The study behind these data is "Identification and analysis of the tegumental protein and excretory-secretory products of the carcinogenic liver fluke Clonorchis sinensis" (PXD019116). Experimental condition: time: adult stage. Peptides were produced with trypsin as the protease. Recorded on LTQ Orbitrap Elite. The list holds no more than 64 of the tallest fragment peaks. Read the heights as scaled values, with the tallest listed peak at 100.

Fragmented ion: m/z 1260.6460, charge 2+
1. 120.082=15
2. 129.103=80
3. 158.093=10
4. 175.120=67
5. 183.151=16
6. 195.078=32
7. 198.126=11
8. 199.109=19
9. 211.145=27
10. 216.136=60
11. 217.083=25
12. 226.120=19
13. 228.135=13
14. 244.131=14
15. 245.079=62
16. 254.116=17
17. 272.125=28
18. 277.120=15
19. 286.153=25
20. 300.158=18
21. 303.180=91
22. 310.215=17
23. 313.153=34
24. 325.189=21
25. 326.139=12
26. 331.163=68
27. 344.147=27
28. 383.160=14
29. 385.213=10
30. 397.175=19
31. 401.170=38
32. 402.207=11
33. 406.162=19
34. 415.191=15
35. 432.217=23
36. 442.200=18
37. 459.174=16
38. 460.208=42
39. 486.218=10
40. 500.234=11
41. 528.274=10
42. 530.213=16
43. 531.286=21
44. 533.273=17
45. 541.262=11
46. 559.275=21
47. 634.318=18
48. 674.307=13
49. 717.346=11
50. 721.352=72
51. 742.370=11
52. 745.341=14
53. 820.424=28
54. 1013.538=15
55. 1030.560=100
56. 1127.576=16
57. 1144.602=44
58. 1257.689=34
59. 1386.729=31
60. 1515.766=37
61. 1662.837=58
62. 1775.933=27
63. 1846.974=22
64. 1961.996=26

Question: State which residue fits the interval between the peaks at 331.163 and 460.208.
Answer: Between the peaks lies a gap of 129.045, matching glutamate (E), for which the residue mass is 129.043.

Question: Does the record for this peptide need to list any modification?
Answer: Negative.

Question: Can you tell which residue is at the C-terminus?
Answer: Arginine, R.

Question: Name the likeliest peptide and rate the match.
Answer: {"SKDEVDALFEELNPLVSTTEQR": 0.99}

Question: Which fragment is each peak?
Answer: y1 (175.120), y2 (303.180), y4 (533.273), y5 (634.318), y6 (721.352), y7 (820.424), y9 (1030.560), y10 (1144.602), y11 (1257.689), y12 (1386.729), y13 (1515.766), y14 (1662.837), y15 (1775.933), y16 (1846.974), y17 (1961.996), b2 (216.136), b3 (331.163), b4 (460.208), b5 (559.275), b6 (674.307), b7 (745.341), y1-NH3 (158.093), y2-NH3 (286.153), y9-NH3 (1013.538), y10-NH3 (1127.576), b2-H2O (198.126), b2-NH3 (199.109), b3-H2O (313.153), b4-H2O (442.200), b5-H2O (541.262), a7 (717.346), int. PL-CO (183.151), int. PL (211.145), int. DE-CO (217.083), int. LN (228.135), int. KD (244.131), int. DE (245.079), int. FE (277.120), int. DAL (300.158), int. PLV (310.215), int. LNP (325.189), int. DEV-H2O (326.139), int. DEV (344.147), int. FEE (406.162), int. DEVD (459.174), Imm-F (120.082)